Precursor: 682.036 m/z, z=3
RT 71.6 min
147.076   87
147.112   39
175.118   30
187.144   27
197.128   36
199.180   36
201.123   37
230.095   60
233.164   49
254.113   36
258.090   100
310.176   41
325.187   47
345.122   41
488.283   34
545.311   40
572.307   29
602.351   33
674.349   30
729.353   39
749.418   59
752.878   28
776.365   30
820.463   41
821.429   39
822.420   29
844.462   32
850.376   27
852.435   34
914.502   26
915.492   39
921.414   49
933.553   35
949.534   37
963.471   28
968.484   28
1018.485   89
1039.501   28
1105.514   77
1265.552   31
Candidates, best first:
1. EYKVHINPNSLFDIQVK (prob. 0.90)
Modifications: none; Backbone bonds with an ion: 4 of 16; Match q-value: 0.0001; Protein: Glycogen phosphorylase, muscle form (PYGM, P11217); Order taken from the database: E1-N9, S10-L11, D13-V16
Peaks accounted for:
ion	m/z
y6+	749.418
y1+	147.112
y8+	949.534
y5+	602.351
y10-NH3++	572.307

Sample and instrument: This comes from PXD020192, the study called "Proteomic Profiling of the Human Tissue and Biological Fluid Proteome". Source species: Homo sapiens. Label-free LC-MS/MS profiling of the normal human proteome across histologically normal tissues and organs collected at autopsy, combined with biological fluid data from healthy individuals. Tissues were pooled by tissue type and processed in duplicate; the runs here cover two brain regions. Recorded for this sample: material: medulla oblongata; clinical group: normal. The proteins underwent trypsin digestion. Instrument used: Q Exactive HF. Fragmentation used: HCD.